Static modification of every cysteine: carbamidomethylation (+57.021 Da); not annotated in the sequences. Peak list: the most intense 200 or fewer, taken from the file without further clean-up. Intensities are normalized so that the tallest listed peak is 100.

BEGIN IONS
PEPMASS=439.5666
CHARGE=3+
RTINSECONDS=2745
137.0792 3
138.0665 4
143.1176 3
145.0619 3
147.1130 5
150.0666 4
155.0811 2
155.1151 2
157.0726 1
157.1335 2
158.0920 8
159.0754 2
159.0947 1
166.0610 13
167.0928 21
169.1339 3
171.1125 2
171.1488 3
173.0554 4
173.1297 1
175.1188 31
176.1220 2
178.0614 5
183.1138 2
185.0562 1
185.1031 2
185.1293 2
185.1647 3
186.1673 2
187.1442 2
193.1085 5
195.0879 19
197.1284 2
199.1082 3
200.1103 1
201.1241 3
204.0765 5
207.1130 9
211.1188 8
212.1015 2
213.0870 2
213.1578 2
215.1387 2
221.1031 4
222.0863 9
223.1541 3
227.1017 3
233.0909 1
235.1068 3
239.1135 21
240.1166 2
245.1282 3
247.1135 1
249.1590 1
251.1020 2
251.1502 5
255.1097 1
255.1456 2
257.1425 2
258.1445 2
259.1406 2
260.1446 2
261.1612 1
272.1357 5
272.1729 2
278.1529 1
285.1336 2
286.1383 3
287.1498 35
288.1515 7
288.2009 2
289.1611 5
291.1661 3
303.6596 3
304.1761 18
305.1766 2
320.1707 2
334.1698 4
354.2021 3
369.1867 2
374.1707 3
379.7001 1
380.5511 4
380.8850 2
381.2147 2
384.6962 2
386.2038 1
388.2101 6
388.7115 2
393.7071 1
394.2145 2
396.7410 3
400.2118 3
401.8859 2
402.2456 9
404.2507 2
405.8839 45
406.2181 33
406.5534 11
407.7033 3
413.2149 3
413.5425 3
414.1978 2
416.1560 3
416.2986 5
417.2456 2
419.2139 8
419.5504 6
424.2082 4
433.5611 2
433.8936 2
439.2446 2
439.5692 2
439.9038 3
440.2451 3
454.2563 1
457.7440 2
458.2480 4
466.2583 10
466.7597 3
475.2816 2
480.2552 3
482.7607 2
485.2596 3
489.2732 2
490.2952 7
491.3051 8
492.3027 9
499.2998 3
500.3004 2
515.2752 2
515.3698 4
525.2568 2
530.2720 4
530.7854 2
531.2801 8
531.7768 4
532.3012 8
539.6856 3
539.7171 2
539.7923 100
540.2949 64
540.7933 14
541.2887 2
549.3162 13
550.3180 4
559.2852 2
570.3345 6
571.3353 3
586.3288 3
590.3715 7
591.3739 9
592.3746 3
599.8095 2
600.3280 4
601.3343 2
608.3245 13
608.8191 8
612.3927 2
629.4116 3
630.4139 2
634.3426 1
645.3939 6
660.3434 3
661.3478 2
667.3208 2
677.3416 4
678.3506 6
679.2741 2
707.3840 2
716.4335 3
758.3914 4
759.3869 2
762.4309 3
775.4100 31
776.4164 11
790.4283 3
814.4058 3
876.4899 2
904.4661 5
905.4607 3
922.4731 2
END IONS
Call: THFRPEFLNR
Chance of being right: 99%
Mods: none
Molecular formula: C60H89N19O15
Calculated monoisotopic mass: 1315.6786 Da
Precursor mass error: -0.4 ppm
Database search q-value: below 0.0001
Protein's organism: Cupriavidus metallidurans
Fragment matches: [(158.0920, "y1-NH3+"), (159.0947, "y1-NH3+ isotope"), (175.1188, "y1+"), (176.1220, "y1+ isotope"), (199.1082, "PE-CO internal"), (211.1188, "a2+"), (221.1031, "b2-H2O+"), (227.1017, "PE internal"), (239.1135, "b2+"), (240.1166, "b2+ isotope"), (261.1612, "FL internal"), (272.1357, "y2-NH3+"), (285.1336, "HF internal"), (289.1611, "y2+"), (304.1761, "FR internal"), (305.1766, "FR internal isotope"), (320.1707, "b5++"), (374.1707, "PEF internal"), (384.6962, "b6++"), (388.2101, "y6++"), (388.7115, "y6++ isotope"), (402.2456, "y3+"), (405.8839, "y9+++"), (406.2181, "y9+++ isotope"), (406.5534, "y9+++ 2nd isotope"), (433.5611, "prec-H2O+++"), (433.8936, "prec-H2O+++ isotope"), (439.5692, "prec+++"), (439.9038, "prec+++ isotope"), (457.7440, "y7-NH3++"), (466.2583, "y7++"), (466.7597, "y7++ isotope"), (525.2568, "b4-NH3+"), (530.2720, "FRPE internal"), (530.7854, "y8-H2O++"), (531.2801, "y8-NH3++"), (531.7768, "y8-NH3++ isotope"), (539.7923, "y8++"), (540.2949, "y8++ isotope"), (540.7933, "y8++ 2nd isotope"), (549.3162, "y4+"), (550.3180, "y4+ isotope"), (599.8095, "y9-NH3++"), (608.3245, "y9++"), (660.3434, "y5-H2O+"), (661.3478, "y5-H2O+ isotope"), (678.3506, "y5+"), (775.4100, "y6+"), (776.4164, "y6+ isotope")]

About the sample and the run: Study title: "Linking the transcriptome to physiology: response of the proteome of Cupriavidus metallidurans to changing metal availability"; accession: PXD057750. This one is from Cupriavidus metallidurans CH34. Recorded for this sample: medium: Tris-buffered mineral salt medium with sodium gluconate. The digestion used trypsin. Spectra were recorded on Orbitrap Exploris 480 using HCD fragmentation.